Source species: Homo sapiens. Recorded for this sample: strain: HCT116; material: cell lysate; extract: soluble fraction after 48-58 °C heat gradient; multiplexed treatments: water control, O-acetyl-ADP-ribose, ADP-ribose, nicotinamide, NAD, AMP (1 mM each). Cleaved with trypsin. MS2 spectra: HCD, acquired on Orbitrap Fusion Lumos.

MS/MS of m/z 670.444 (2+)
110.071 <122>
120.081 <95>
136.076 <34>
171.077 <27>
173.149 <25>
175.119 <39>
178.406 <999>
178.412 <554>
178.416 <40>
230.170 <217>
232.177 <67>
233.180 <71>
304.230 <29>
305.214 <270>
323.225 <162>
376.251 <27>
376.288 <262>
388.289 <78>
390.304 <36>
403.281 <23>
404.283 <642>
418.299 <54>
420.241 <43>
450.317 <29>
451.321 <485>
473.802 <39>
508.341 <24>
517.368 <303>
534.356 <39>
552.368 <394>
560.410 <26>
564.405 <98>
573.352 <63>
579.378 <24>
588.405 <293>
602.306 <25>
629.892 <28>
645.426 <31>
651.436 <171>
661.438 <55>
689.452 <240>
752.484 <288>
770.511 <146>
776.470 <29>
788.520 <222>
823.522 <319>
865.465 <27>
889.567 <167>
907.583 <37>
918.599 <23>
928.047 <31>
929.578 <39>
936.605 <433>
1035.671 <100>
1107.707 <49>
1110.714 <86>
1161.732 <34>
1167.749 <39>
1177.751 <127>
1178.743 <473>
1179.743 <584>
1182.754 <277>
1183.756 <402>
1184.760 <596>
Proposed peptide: [+304.2071]-VLATVTK[+304.2071]
Match probability: 0.85
Alternative assignments: anything else (0.15)
Modifications: a TMTpro tag on the N-terminus and a TMTpro tag on K7
Chemical formula: C49[13C]14H112N10[15N]4O16
Calculated mass: 1338.8732 Da
Bonds covered: 6 of 6
Measured neutral mass: 1338.873 Da
Annotation:
404.28  b1
451.32  y1
936.61  y6
552.37  y2
823.52  y5
517.37  b2
588.41  b3
752.48  y4
305.21  intact tag
376.29  a1
689.45  b4
788.52  b5
651.44  y3
889.57  b6
770.51  b5-H2O
661.44  precursor-H2O++
534.36  y2-H2O
560.41  a3
918.60  y6-H2O